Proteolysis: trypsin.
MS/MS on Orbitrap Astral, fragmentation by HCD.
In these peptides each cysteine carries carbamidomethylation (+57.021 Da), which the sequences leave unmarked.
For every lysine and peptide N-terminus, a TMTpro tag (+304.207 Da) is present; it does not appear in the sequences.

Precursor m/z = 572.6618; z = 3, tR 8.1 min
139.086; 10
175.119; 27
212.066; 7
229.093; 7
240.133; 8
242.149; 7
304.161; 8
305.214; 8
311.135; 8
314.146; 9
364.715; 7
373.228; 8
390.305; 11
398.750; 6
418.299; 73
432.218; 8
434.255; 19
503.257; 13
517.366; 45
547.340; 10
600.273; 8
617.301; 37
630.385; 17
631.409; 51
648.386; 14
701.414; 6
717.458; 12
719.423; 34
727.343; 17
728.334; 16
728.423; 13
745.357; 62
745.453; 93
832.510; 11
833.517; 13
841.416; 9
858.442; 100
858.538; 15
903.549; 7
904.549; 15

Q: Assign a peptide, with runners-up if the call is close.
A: LVNNILQNAQER, firm

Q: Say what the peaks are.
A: 858.442 -> y7 | 745.453 -> b4 | 418.299 -> b1 | 745.357 -> y6 | 631.409 -> b3 | 517.366 -> b2 | 617.301 -> y5 | 175.119 -> y1 | 727.343 -> y6-H2O | 728.334 -> y6-NH3 | 858.538 -> b5 | 503.257 -> y4 | 728.423 -> b4-NH3 | 717.458 -> a4 | 390.305 -> a1 | 841.416 -> y7-NH3 | 314.146 -> internal QNA | 304.161 -> y2 | 432.218 -> y3 | 600.273 -> y5-NH3 | 305.214 -> tag ion | 229.093 -> internal NN | 242.149 -> internal LQ

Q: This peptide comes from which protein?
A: SNARE-associated protein Snapin (SNAPIN, O95295), residues 94 to 105.

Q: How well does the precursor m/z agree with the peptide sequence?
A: The m/z calculates to 572.6623, so the error is -0.9 ppm.

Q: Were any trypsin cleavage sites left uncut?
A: No missed sites.